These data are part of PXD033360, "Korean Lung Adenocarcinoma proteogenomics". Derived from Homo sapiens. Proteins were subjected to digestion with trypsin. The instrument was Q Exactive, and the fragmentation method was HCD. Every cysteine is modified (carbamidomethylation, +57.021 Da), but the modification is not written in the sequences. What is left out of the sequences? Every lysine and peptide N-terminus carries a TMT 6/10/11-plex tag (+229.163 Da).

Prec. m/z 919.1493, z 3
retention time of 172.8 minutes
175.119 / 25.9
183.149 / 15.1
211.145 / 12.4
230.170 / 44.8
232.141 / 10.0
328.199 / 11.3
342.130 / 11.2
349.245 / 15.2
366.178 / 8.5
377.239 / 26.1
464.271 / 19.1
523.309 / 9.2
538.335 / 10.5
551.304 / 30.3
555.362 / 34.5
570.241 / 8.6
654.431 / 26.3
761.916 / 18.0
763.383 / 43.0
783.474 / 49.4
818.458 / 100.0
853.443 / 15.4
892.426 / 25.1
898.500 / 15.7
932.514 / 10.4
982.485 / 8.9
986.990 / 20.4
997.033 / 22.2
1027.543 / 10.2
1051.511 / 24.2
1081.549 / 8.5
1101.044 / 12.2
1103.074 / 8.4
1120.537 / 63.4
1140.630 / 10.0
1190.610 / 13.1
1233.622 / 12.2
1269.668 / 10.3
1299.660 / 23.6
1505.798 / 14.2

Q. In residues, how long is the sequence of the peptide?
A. The peptide is 22 residues long.

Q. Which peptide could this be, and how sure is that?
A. FSSPDEIDLPRELEDEVPILGR 99%

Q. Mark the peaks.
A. {"175.119": "y1", "183.149": "int. LP-CO", "211.145": "int. LP", "230.170": "whole tag", "232.141": "y2", "328.199": "y3-NH3", "342.130": "int. PDE", "349.245": "a1", "377.239": "b1", "464.271": "b2", "523.309": "a3", "538.335": "y5-NH3", "551.304": "b3", "555.362": "y5", "570.241": "int. PDEID", "654.431": "y6", "761.916": "y13(2+)", "763.383": "b5", "783.474": "y7", "818.458": "y14(2+)", "892.426": "b6", "898.500": "y8", "932.514": "y16(2+)", "986.990": "b15(2+)", "997.033": "y17(2+)", "1027.543": "y9", "1051.511": "b16(2+)", "1101.044": "b17(2+)", "1103.074": "y19(2+)", "1120.537": "b8", "1140.630": "y10", "1233.622": "b9", "1269.668": "y11", "1505.798": "y13-NH3"}

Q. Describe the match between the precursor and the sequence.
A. -0.7 ppm, based on a calculated m/z of 919.1499.

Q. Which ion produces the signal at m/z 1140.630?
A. At m/z 1140.630: y10, corresponding to the last 10 residues (LEDEVPILGR), charge 1+.

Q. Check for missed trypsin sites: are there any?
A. The peptide has 1, after R11.